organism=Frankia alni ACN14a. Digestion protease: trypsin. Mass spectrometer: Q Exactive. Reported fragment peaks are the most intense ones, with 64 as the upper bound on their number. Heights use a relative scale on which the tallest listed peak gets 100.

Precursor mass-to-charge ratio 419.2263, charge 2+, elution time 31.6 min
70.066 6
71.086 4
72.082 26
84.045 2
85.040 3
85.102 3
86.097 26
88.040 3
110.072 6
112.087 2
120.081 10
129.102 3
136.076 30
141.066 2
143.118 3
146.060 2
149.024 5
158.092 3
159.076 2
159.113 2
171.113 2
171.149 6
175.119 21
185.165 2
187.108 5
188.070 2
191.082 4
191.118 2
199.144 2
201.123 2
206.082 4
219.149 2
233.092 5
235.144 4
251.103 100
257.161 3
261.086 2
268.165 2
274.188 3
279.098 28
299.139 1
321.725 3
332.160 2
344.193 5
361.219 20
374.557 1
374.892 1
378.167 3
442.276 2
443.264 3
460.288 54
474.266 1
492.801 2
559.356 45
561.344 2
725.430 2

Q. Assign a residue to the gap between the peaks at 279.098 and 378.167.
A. Between the peaks lies a gap of 99.069, matching valine (V), for which the residue mass is 99.068.

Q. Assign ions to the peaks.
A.
175.119	y1+ +R
274.188	y2+ +V
361.219	y3+ +S
460.288	y4+ +V
559.356	y5+ +V
279.098	b2+ +DY
378.167	b3+ +V
158.092	y1-NH3+
257.161	y2-NH3+
344.193	y3-NH3+
442.276	y4-H2O+
443.264	y4-NH3+
261.086	b2-H2O+
88.040	a1+
251.103	a2+
159.113	int(VS-CO)
171.149	int(VV-CO)
187.108	int(VS)
199.144	int(VV)
72.082	imm V
112.087	imm R-NH3
136.076	imm Y

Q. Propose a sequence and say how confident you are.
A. DYVVSVR (almost certain)

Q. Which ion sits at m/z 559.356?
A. You are looking at y5+ at m/z 559.356, which corresponds to the last 5 residues (VVSVR), charge 1+.